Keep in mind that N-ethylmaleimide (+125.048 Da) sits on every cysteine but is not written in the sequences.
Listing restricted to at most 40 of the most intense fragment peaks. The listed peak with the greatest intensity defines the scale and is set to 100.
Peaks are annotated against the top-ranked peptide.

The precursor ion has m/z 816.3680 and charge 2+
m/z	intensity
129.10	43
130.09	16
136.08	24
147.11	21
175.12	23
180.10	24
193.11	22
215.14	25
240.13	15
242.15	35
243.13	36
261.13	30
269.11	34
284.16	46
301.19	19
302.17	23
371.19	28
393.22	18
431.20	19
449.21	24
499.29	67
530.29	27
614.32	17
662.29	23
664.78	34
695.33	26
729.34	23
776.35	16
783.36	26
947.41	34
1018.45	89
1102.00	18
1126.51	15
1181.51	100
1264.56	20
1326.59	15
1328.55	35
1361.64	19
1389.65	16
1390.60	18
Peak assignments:
242.15 b2
371.19 b3
530.29 y4
175.12 y1
1390.60 y11
393.22 y3
1326.59 y11-64
1126.51 y9-64
Peptide: IQEACM(ox)DAVHAFR
Confidence in the match: strong
Modified residues: oxidation on M6; Calculated monoisotopic mass: 1630.7232 Da; Bonds covered: 5 of 12; Protein match: Importin-9 (Ipo9, Q9VGP4); Residues: 440-452; Organism: Drosophila melanogaster; Residues whose order the peaks leave open: I1-Q2, A4-V9, A11-F12

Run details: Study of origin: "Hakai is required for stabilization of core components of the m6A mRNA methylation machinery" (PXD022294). Sample source (organism): Drosophila melanogaster. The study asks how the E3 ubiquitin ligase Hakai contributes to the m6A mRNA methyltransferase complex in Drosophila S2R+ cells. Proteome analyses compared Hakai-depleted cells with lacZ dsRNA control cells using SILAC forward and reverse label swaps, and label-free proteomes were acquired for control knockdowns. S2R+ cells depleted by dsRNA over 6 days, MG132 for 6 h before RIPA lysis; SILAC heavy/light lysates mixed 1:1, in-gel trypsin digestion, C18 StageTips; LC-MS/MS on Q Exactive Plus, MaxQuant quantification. Sample conditions: strain: S2R+; material: cells; genotype: control knockdown (lacZ dsRNA). The enzyme used for digestion was trypsin. For these measurements the instrument was Q Exactive Plus and fragmentation was done by HCD.